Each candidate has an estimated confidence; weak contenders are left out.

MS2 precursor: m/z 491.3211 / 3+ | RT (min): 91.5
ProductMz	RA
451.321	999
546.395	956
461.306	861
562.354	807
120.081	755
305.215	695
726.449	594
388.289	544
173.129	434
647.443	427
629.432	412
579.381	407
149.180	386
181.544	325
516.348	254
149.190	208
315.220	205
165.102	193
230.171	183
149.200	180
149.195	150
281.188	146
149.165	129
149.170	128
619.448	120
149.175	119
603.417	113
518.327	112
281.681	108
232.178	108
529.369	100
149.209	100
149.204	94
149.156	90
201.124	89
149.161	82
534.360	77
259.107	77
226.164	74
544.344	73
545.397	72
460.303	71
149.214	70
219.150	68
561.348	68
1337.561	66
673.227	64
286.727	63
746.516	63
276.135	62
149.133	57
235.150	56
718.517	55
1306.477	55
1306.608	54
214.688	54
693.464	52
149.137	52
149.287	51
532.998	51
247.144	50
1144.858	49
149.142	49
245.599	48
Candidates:
1. LK(+304.21)TVFQK(+304.21) - 95%
Mods: a TMTpro tag on K2 and a TMTpro tag on K7 | Molecular formula: C57[13C]14H120N12[15N]4O16 | Monoisotopic mass: 1470.9419 Da | Mass error: -0.3 ppm | Intensity explained: 59% | Backbone bonds with an ion: 5 of 6 | Precursor neutral mass: 1470.941 Da
Fragment matches:
imm F: 120.08
int. TV-CO: 173.13
int. TV: 201.12
int. VF-CO: 219.15
y(1)++: 226.16
int. VF: 247.14
int. FQ: 276.14
y(2)-NH3++: 281.68
intact tag: 305.22
b(3)-H2O++: 315.22
y(1): 451.32
int. K(+304.21)T-H2O: 516.35
b(2)-NH3: 529.37
int. K(+304.21)T: 534.36
b(2): 546.40
y(2)-NH3: 562.35
y(2): 579.38
a(3): 619.45
b(3)-H2O: 629.43
b(3): 647.44
a(4): 718.52
y(3): 726.45
b(4): 746.52

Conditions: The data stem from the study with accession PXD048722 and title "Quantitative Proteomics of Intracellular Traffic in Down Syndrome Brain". The biological source of the sample is Mus musculus. The sample: strain: Ts65Dn x B6C3F1 offspring; material: cerebral cortex synaptic fraction; extract: Triton-insoluble synaptic fraction. Enzyme: trypsin. Run on Orbitrap Fusion.